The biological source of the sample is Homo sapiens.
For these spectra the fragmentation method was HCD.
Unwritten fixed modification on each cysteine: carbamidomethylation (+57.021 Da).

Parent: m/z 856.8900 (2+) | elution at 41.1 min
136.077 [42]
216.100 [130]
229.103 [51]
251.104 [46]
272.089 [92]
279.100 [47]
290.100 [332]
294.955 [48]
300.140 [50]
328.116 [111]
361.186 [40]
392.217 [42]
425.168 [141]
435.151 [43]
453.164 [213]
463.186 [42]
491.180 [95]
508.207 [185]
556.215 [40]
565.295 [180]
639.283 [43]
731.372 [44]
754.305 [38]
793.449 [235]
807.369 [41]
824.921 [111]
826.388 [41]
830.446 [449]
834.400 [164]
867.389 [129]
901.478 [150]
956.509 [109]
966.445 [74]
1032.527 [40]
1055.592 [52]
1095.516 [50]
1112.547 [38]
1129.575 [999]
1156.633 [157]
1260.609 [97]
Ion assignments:
392.217: y4
830.446: y8
901.478: y9 +A
1032.527: y10 +M
1129.575: y11 +P
565.295: y11++
1260.609: y12 +M
290.100: b3 +SSD
453.164: b4 +Y
1112.547: y11-NH3
272.089: b3-H2O
435.151: b4-H2O
425.168: a4
229.103: MP internal
251.104: DY-CO internal
279.100: DY internal
300.140: PMA internal
136.077: imm(Y)
Putative IDs: {"SSDYMPMAPQNVSASK": "highly likely"}
Mods: none | Mass error: +6.4 ppm | Matched intensity: 61% | Bonds covered: 7 of 15 | Protein match: Insulin receptor substrate 4 (IRS4, O14654) | Residues: 714-729 | Neutral mass: 1711.765 Da